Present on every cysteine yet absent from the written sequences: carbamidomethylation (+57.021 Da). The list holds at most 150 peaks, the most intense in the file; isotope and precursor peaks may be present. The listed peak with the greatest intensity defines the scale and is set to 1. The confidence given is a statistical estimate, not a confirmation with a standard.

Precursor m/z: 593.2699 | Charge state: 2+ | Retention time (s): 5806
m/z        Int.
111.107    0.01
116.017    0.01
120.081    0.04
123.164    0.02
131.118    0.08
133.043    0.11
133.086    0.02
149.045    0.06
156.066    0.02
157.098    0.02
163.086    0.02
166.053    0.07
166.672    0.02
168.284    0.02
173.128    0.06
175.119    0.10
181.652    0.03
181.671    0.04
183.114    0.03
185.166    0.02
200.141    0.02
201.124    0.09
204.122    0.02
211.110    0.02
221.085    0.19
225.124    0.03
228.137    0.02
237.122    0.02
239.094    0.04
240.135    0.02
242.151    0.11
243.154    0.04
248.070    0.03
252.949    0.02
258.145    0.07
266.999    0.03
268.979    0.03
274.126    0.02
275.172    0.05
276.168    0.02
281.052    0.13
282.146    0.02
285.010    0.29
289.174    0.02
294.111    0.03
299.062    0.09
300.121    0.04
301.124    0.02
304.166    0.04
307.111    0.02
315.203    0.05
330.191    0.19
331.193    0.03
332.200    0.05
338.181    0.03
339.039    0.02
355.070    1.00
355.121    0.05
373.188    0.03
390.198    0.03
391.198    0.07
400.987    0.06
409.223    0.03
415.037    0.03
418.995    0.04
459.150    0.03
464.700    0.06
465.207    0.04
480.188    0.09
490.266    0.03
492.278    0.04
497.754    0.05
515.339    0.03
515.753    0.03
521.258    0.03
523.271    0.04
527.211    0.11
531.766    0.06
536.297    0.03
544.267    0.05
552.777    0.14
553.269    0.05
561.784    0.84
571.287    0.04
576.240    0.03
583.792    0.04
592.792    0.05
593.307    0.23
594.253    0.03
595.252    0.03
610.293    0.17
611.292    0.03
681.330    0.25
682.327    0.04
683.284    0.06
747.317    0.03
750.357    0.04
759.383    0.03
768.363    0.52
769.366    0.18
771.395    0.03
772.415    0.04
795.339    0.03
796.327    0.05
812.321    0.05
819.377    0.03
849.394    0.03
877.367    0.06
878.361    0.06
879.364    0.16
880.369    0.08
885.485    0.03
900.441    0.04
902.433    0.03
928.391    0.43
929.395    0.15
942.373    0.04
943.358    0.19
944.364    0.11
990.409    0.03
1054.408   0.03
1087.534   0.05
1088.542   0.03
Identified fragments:
175.12  y1 +R
338.18  y2 +Y
409.22  y3 +A
523.27  y4 +N
610.29  y5 +S
681.33  y6 +A
768.36  y7 +S
928.39  y8 +C
464.70  y8^2
258.15  b3 +SGL
576.24  b6 +CSA
750.36  y7-H2O
240.14  b3-H2O
133.04  imm C(cam)
611.29  y5+i
769.37  y7+i
929.40  y8+i
Possible identities:
#1 SGLCSASNAYR | 99%
Backbone bonds with an ion: 8 of 10
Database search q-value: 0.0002
Protein: Uncharacterized protein Rv2297 (Rv2297, P9WLD9)
Organism: Mycobacterium tuberculosis
Observed mass: 1184.525 Da

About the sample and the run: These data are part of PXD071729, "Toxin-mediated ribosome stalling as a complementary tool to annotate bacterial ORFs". The analysed material came from Mycobacterium tuberculosis H37Rv. Cleaved with trypsin. The spectra were recorded on Orbitrap Eclipse.